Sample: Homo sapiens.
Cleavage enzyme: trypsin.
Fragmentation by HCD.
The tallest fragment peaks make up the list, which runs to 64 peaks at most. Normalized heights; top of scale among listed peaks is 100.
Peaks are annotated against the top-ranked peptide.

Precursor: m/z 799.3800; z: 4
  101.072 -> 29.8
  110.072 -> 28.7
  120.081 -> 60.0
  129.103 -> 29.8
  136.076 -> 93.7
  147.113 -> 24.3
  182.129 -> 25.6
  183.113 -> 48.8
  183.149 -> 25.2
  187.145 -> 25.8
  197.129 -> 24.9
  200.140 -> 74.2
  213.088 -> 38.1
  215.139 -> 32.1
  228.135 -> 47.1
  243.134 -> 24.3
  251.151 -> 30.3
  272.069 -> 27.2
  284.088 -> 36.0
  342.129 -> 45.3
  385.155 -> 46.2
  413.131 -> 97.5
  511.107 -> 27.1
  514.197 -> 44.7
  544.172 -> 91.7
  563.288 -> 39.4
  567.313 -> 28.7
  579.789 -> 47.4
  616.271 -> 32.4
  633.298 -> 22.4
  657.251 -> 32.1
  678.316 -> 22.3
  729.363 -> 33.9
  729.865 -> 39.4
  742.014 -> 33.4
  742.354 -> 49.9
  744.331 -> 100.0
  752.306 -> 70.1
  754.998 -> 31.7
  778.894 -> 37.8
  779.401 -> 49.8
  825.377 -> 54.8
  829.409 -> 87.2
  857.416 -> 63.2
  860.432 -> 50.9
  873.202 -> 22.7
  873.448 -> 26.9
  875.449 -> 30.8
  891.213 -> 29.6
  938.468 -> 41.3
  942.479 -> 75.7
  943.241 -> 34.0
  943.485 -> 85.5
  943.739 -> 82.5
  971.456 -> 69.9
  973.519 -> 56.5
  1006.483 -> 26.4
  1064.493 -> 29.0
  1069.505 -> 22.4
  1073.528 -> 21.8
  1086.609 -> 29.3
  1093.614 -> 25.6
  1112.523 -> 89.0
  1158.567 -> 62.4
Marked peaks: b6 at 744.331, Imm-Y at 136.076, y17²⁺ at 1112.523, b8 at 971.456, b7 at 857.416, y8 at 1158.567, y13²⁺ at 860.432, y17³⁺ M+1 at 742.354, y12²⁺ M+1 at 779.401, y8²⁺ at 579.789, internal PDE at 342.129, y11²⁺ M+1 at 729.865, y12²⁺ at 778.894, y11²⁺ at 729.363, y17³⁺ at 742.014, b5 at 616.271, b2 at 251.151, y1-H2O at 129.103, Imm-Q at 101.072, Imm-H at 110.072, y15²⁺ at 1006.483, y1 at 147.113
Best match: LHDSYQLNPDEYYVLADPWRQEWEK
Certainty: confident, 99%
Modifications: none
Chemical formula: C147H204N36O45
Matched intensity: 37%
Source protein: Protein Jade-1 (JADE1, Q6IE81)
Protein positions: 58-82
Protein's organism: Homo sapiens
Observed mass: 3193.491 Da